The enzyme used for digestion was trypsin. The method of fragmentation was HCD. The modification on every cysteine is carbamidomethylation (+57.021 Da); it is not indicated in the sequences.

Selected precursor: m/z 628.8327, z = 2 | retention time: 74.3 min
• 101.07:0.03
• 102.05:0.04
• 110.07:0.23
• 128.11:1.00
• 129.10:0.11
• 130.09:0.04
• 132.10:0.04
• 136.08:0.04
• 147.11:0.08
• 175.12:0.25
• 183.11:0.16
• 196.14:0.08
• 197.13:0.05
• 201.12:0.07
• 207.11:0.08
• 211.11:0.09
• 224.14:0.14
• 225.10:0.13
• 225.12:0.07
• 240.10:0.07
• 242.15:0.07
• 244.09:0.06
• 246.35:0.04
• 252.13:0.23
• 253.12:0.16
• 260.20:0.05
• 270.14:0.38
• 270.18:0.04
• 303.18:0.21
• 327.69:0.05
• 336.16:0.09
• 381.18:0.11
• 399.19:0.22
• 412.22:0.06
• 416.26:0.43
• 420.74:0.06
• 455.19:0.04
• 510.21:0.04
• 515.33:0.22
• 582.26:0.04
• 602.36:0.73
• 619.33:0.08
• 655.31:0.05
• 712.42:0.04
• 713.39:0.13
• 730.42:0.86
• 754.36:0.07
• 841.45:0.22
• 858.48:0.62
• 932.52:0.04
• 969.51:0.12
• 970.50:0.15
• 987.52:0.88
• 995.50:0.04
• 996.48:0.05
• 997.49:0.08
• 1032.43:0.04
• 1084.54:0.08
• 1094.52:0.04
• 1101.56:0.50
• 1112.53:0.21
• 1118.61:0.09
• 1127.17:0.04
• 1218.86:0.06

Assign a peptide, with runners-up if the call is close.
1. [Acetyl]-LNEQQSVLQR [99%]

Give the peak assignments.
- a1, 128.11
- y8, 987.52
- y6, 730.42
- y5, 602.36
- y7, 858.48
- y9, 1101.56
- y3, 416.26
- b2, 270.14
- y1, 175.12
- b2-H2O, 252.13
- y4, 515.33
- y7-NH3, 841.45
- b3, 399.19
- y2, 303.18
- b2-NH3, 253.12
- y8-NH3, 970.50
- y6-NH3, 713.39
- y8-H2O, 969.51
- b3-H2O, 381.18
- y9-NH3, 1084.54
- a2, 242.15
- y7-H2O++, 420.74
- int NE, 244.09
- b5, 655.31
- b4-NH3, 510.21
- imm. E, 102.05
- imm. Q, 101.07

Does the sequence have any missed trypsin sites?
Zero missed sites.

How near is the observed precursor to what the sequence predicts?
Referenced to the computed m/z of 628.8333, the error is -1.0 ppm.

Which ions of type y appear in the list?
y1, y2, y3, y4, y5, y6, y7, y8 and y9.

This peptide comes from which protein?
Structural maintenance of chromosomes protein 1A (SMC1A, Q14683), residues 1010 to 1019.